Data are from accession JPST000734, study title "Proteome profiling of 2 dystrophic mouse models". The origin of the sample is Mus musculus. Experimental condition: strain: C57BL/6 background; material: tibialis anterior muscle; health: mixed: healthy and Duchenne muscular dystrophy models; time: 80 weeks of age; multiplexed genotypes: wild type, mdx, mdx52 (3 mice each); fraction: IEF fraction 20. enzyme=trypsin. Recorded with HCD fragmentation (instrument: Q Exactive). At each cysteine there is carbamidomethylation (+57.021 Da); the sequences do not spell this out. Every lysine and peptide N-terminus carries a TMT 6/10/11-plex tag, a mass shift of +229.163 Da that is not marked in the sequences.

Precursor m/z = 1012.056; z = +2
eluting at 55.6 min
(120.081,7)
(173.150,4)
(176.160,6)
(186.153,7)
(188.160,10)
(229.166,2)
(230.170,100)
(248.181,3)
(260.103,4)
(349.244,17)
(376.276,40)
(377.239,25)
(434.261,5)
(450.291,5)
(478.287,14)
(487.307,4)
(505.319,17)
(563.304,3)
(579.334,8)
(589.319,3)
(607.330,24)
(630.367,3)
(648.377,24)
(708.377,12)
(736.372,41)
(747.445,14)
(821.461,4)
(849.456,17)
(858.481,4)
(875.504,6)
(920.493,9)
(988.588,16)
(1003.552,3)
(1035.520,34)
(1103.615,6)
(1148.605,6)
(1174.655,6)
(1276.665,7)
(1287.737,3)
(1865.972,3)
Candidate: FTEELADLQVE[Methyl]EK - high
Modifications: methylation on E11; Molecular formula: C85[13C]8H149N17[15N]2O30; Explained intensity: 90%; Backbone bonds with an ion: 12 of 12; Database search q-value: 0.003; Protein's organism: Mus musculus
Ions assigned: 376.28: y(1), 505.32: y(2), 648.38: y(3), 747.45: y(4), 875.50: y(5), 988.59: y(6), 1103.62: y(7), 1174.66: y(8), 1287.74: y(9), 377.24: b(1), 478.29: b(2), 607.33: b(3), 736.37: b(4), 849.46: b(5), 920.49: b(6), 1035.52: b(7), 1148.61: b(8), 1276.67: b(9), 487.31: y(2)-H2O, 630.37: y(3)-H2O, 858.48: y(5)-NH3, 589.32: b(3)-H2O, 349.24: a(1), 450.29: a(2), 579.33: a(3), 708.38: a(4), 821.46: a(5), 120.08: imm(F), 230.17: intact tag